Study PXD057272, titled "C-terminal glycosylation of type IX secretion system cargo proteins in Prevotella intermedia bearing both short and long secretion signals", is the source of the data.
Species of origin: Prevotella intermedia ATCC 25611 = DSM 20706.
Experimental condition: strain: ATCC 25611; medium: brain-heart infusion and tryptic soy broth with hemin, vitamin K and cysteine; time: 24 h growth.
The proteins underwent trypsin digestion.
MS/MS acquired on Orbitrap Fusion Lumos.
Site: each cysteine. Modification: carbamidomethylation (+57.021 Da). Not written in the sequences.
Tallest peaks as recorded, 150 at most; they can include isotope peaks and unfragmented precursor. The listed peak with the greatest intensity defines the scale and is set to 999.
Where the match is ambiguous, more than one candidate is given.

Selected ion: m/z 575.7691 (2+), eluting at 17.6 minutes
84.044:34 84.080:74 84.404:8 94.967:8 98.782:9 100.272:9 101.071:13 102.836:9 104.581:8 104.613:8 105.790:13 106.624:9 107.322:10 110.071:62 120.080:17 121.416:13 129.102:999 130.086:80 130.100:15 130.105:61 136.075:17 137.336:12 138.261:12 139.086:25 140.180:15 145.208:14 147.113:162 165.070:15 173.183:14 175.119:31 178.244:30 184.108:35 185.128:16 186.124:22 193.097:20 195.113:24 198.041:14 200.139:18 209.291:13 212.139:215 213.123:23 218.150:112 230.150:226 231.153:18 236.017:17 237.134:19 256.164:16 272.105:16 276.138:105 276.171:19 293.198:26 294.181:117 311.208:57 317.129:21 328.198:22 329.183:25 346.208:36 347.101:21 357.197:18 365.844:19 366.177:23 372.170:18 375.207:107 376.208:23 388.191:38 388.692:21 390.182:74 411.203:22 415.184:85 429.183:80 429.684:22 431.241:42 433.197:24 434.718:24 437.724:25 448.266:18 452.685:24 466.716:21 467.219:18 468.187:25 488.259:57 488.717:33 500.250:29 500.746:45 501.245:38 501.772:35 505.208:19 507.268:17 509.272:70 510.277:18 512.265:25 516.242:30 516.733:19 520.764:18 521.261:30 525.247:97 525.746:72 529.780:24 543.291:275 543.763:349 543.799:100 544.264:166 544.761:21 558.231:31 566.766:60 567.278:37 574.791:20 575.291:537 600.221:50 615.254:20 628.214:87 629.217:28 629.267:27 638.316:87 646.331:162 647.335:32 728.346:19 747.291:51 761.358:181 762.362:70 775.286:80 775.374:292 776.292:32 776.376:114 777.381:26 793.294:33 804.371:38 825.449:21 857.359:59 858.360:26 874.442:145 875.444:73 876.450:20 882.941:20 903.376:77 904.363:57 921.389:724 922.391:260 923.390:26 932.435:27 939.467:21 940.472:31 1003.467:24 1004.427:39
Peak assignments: y(1) (147.113), y(2) (294.181), y(3) (431.241), y(4) (488.259), y(6) (646.331), y(7) (761.358), y(8) (921.389), y(9)++ (525.247), b(2) (230.150), b(3) (390.182), b(4) (505.208), b(8) (857.359), b(8)++ (429.183), b(9) (1004.427), y(1)-H2O (129.102), y(1)-NH3 (130.086), y(2)-H2O (276.171), y(8)-H2O (903.376), y(8)-NH3 (904.363), y(8)-NH3++ (452.685), y(9)-H2O++ (516.242), y(9)-NH3++ (516.733), b(2)-H2O (212.139), b(2)-NH3 (213.123), b(3)-H2O (372.170), b(5)-H2O (558.231), precursor-H2O++ (566.766), int(CDA) (347.101), immonium K-NH3 (84.080), immonium H (110.071), immonium F (120.080), y(1)-H2O isotope (130.105), b(2) isotope (231.153), b(8)++ isotope (429.684), y(9)++ isotope (525.746), y(6) isotope (647.335), y(7) isotope (762.362), b(8) isotope (858.360), y(8) isotope (922.391), y(8) 2nd isotope (923.390)
ID: TKCDASGHFK
Posterior probability: 99%
Mods: only the fixed ones
Precursor error: -0.0 ppm
Matched intensity: 48%
Bond coverage: 8 of 9
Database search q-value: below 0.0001
Another precursor seems to contribute: M(+15.99)KVHEYQAK (2+, m/z 575.29): y(2) (218.150), b(2) (276.138), y(3) (346.208), b(3) (375.207), y(4) (509.272), b(4) (512.265), y(5) (638.316), y(6) (775.374), b(6) (804.371), y(7) (874.442), b(7) (932.435), b(8) (1003.467)